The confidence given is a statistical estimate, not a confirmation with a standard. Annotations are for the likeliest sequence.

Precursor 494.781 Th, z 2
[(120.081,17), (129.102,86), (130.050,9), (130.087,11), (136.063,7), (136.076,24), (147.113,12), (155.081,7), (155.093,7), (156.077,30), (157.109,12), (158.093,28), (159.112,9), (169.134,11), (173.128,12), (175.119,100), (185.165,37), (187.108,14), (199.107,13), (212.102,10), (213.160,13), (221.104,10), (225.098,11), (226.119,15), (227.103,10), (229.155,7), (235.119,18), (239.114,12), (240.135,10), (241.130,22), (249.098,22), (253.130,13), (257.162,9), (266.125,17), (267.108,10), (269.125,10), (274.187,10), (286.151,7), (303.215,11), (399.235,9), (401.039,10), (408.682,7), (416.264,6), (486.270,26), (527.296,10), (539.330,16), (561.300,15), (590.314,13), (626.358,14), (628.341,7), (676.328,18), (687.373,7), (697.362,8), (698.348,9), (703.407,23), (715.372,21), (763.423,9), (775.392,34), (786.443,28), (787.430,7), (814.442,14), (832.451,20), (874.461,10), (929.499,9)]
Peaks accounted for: y1-H2O at 157.109, y1-NH3 at 158.093, y1 at 175.119, y2-NH3 at 257.162, b2-NH3 at 269.125, y2 at 274.187, b2 at 286.151, b3 at 399.235, precursor-NH3++ at 486.270, b4 at 527.296, b5 at 628.341, a6 at 687.373, b6-H2O at 697.362, b6-NH3 at 698.348, y6 at 703.407, b6 at 715.372, a7 at 786.443, b7 at 814.442, y7 at 832.451
Possible identities:
- REIQTSVR (99%)
Mods: none
Formula: C40H73N15O14
Calculated monoisotopic mass: 987.5461 Da
Explained intensity: 34%
Cleavages seen: 7 of 7
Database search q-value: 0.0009
Observed mass: 987.547 Da
Peptide ends: one end was not made by the enzyme

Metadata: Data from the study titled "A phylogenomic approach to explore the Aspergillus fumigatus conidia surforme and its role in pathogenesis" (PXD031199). Sample conditions: material: conidial surface peptides (trypsin shaving); medium: potato dextrose agar. Protease used: trypsin. Analysis was carried out on Q Exactive HF.